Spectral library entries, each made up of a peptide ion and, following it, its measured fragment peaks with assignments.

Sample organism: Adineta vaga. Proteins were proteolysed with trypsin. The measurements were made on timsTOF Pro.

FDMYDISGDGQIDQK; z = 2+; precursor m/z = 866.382
263.102	21	b2
268.093	8	?
295.111	9	?
316.152	8	internal DIS
340.149	12	?
357.154	44	?
357.177	10	internal QID
390.199	22	y3
394.142	40	b3
397.206	14	?
407.153	8	?
410.142	26	?
442.236	9	?
453.212	8	?
470.235	53	?
493.211	10	?
495.233	8	?
503.282	17	y4
510.230	8	?
523.179	8	?
524.232	7	?
525.164	22	internal DMYD
526.256	9	?
529.215	12	?
544.284	11	?
594.242	9	?
601.207	13	?
603.291	7	?
610.252	8	?
614.245	8	?
621.272	7	?
638.289	13	?
649.283	10	?
654.221	15	b5-H2O
654.275	8	?
655.319	9	?
656.313	9	?
657.291	7	?
672.233	72	b5
674.213	7	?
688.361	41	y6
689.373	23	?
710.400	13	?
719.858	7	?
735.327	16	y13²⁺
736.337	17	?
746.363	9	?
751.361	9	?
751.377	13	?
752.380	32	?
757.332	26	?
758.335	29	?
762.310	7	?
766.336	8	?
767.308	9	b6-H2O
768.406	21	?
770.409	12	?
785.317	49	b6
790.394	15	?
803.387	15	y7
808.402	7	?
811.369	8	?
820.362	9	?
829.376	32	?
850.909	18	?
857.881	11	?
857.916	9	?
858.932	20	?
860.381	8	?
860.412	61	y8
868.369	31	?
868.435	85	?
868.848	8	?
872.364	7	?
873.352	10	?
901.388	9	?
928.462	8	?
947.442	100	y9
957.429	31	?
962.390	10	?
964.453	63	?
967.444	9	?
979.431	8	?
1001.458	11	?
1026.463	14	?
1060.524	36	y10
1077.540	16	?
1078.532	18	?
1080.965	11	?
1088.473	28	?
1103.550	8	?
1158.527	8	y11-NH3
1164.497	8	?
1175.556	34	y11
1205.589	8	?
1251.540	12	?
1262.619	29	?
1338.605	14	y12
1340.621	9	?
1375.705	13	?
Confidence: very high